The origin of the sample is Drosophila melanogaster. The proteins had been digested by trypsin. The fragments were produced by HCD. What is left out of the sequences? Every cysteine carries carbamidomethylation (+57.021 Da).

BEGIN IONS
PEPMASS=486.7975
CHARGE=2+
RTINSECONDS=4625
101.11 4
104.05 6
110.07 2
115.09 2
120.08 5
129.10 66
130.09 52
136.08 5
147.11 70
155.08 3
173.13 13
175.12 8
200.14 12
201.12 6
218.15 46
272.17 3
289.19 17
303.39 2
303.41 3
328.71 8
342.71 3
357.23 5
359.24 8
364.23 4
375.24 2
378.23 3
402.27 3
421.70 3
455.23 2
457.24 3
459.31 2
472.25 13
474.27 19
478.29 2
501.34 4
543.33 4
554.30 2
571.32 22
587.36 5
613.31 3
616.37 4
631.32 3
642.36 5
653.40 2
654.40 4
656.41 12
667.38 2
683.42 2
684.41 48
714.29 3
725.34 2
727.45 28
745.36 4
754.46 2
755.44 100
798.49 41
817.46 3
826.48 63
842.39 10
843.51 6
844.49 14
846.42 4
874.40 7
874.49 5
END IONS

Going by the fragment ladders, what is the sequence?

Given a precursor m/z of 486.7975 and a charge of 2+, the neutral mass equals 971.580 Da.

y ladder as read from the C-terminus, with water plus a proton (19.018) as the base:
y1 147.11: +128.09 = K
y2 218.15: +71.04 = A
y3 289.19: +71.04 = A
y4 402.27: +113.08 = L/I
y5 501.34: +99.07 = V
y6 616.37: +115.03 = D
Whole peptide (MH+) minus the last y ion: 356.22 = a gap that this step does not resolve

Start at 1.007 (a proton) and follow the b series from the N-terminus:
b2 201.12: +200.11 = a mass that would fit L/I + S, or T + V
b3 357.23: +156.11 = R
b4 472.25: +115.02 = D
b5 571.32: +99.07 = V
b6 684.41: +113.09 = L/I
b7 755.44: +71.03 = A
b8 826.48: +71.04 = A
From the final b ion to the whole peptide (MH+ minus water): 128.10 = K

These singly charged ions give only part of the sequence: <gap 200.11>RDVLAAK. L is written for L/I.

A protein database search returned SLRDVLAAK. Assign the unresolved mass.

SL weighs 200.116, for the gap of 200.11.
Whole peptide: calculated 971.576 Da, measured 971.580.

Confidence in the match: 99%
Peak labels: 755.44 (b7); 147.11 (y1); 129.10 (y1-H2O); 826.48 (b8); 130.09 (y1-NH3); 684.41 (b6); 218.15 (y2); 798.49 (a8); 727.45 (a7); 571.32 (b5); 289.19 (y3); 472.25 (b4); 173.13 (a2); 656.41 (a6); 200.14 (y2-H2O); 201.12 (b2); 357.23 (b3); 543.33 (a5); 501.34 (y5); 101.11 (Imm-K); 616.37 (y6); 342.71 (b6²⁺); 402.27 (y4); 378.23 (b7²⁺); 667.38 (b6-NH3); 554.30 (b5-NH3); 455.23 (b4-NH3); 478.29 (precursor-NH3²⁺); 754.46 (y7-H2O)